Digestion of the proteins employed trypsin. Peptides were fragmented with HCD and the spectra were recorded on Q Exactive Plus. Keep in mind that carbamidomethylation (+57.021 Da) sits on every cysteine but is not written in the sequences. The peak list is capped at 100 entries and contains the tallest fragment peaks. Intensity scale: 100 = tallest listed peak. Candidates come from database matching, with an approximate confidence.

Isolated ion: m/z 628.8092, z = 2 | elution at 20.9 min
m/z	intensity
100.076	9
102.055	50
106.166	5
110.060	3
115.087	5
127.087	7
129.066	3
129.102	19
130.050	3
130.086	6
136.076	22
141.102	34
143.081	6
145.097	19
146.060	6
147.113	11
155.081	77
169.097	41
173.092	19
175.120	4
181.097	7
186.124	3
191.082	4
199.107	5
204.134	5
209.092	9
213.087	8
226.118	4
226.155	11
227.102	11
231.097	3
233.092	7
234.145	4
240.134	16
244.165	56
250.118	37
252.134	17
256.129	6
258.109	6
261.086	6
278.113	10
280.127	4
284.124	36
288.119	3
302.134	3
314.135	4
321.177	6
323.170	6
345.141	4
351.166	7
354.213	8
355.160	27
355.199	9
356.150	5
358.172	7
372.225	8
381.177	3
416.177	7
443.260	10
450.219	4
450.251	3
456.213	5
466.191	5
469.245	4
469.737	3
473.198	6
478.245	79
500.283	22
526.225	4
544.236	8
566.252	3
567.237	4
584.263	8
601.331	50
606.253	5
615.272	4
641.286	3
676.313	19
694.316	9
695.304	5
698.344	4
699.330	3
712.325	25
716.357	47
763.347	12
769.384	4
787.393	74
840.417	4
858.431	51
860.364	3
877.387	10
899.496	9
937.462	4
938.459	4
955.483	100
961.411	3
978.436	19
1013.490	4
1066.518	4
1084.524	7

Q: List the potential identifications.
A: ATEPAADTGAQPK, probability 99%

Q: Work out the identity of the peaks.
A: 102.055 (immonium E); 115.087 (int(AA-CO)); 129.066 (int(GA)); 129.102 (y1-H2O); 130.086 (y1-NH3); 141.102 (int(PA-CO)); 143.081 (int(AA)); 145.097 (a2); 147.113 (y1); 155.081 (b2-H2O); 169.097 (int(PA)); 173.092 (b2); 199.107 (int(EP-CO)); 209.092 (int(EP-H2O)); 213.087 (int(TE-H2O)); 226.118 (int(QP)); 226.155 (y2-H2O); 227.102 (int(EP)); 231.097 (int(TE)); 240.134 (int(PAA)); 244.165 (y2); 258.109 (int(AAD)); 284.124 (b3-H2O); 288.119 (int(ADT)); 302.134 (b3); 345.141 (int(ADTG)); 354.213 (y3-H2O); 355.160 (int(PAAD)); 355.199 (y3-NH3); 358.172 (int(TGAQ)); 372.225 (y3); 381.177 (b4-H2O); 443.260 (y4); 469.245 (y10-H2O++); 469.737 (y10-NH3++); 478.245 (y10++); 500.283 (y5); 601.331 (y6); 698.344 (y7-H2O); 699.330 (y7-NH3); 716.357 (y7); 769.384 (y8-H2O); 787.393 (y8); 840.417 (y9-H2O); 858.431 (y9); 938.459 (y10-NH3); 955.483 (y10); 1066.518 (y11-H2O); 1084.524 (y11)

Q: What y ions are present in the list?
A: y1, y2, y3, y4, y5, y6, y7, y8, y9, y10 and y11.

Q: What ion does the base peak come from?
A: m/z 955.483: y10, the last 10 residues (PAADTGAQPK), charge 1+.

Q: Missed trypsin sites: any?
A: The peptide contains none.